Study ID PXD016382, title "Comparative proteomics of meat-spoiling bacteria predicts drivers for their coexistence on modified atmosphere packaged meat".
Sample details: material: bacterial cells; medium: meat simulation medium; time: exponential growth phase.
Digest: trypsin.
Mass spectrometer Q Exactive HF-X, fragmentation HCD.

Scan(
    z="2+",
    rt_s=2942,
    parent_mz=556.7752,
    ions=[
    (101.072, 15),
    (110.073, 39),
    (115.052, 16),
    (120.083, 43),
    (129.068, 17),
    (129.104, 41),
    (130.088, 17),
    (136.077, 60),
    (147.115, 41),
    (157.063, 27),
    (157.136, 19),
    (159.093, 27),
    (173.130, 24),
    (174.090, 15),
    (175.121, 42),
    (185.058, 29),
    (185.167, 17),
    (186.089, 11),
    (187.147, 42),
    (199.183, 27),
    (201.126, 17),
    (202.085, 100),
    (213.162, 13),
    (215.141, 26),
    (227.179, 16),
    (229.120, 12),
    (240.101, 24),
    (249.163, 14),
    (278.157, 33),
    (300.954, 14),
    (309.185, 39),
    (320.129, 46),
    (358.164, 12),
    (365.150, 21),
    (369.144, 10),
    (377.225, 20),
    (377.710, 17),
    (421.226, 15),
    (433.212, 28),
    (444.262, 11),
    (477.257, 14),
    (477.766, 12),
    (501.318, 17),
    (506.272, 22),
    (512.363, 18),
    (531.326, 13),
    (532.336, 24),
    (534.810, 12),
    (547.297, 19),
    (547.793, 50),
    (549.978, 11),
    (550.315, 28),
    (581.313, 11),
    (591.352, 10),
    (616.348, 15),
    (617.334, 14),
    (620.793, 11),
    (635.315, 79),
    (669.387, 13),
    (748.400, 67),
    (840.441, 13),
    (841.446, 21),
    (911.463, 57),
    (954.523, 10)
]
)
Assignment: SNYLEEVMK
Certainty: 99%
Modifications: none; Theoretical neutral mass: 1111.5220 Da; Precursor mass error: +12.5 ppm; Explained intensity: 38%; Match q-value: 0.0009
Peak annotations: 147.115 [y1]; 278.157 [y2]; 377.225 [y3]; 506.272 [y4]; 635.315 [y5]; 748.400 [y6]; 911.463 [y7]; 202.085 [b2]; 365.150 [b3]; 129.104 [y1-H2O]; 130.088 [y1-NH3]; 185.058 [b2-NH3]; 174.090 [a2]; 358.164 [int(EEV)]; 136.077 [imm(Y)]